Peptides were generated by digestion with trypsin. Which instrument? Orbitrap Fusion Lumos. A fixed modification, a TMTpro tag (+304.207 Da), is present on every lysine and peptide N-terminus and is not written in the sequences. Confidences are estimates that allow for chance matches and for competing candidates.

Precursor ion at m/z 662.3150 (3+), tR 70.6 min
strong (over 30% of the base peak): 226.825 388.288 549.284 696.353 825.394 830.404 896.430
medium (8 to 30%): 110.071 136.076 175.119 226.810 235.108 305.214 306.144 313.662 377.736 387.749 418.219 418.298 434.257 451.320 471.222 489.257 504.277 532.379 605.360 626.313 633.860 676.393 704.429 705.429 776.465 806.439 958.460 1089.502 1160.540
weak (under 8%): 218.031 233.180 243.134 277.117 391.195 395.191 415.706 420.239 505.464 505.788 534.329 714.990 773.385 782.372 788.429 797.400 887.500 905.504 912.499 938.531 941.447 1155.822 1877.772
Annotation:
mz,ion
549.284,b2
830.404,y7
896.430,b5
696.353,b3
825.394,b4
489.257,y4
305.214,whole tag
434.257,b1
958.460,y8
313.662,y5²⁺
626.313,y5
175.119,y1
110.071,immonium H
418.219,y3
1089.502,y9
471.222,y8-NH3²⁺
1160.540,y10
773.385,y6
415.706,y7²⁺
797.400,a4
277.117,internal FE
Best hit: EN[Deamidated]FEAMQGFHAGWR
Estimated confidence: 99%
Formula: C83[13C]7H126N22[15N]2O25S
Precursor mass error: +0.5 ppm
Explained intensity: 44%
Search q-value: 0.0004